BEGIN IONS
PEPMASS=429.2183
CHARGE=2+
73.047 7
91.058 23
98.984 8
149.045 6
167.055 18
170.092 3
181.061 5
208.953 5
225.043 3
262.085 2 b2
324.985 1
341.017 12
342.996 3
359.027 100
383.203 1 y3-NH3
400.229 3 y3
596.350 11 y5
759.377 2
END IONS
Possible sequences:
1. NM[+15.9949]PVPQR - 0.90
Mods: oxidation on M2
Formula: C35H60N12O11S
Matched intensity: 8%
Protein's organism: Nitrososphaera viennensis
Observed mass: 856.422 Da

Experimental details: Species: Nitrososphaera viennensis EN76. Digestion protease: trypsin. Measurements were performed with Q Exactive HF as the instrument. Note that fragments of known charge are reported as if singly charged.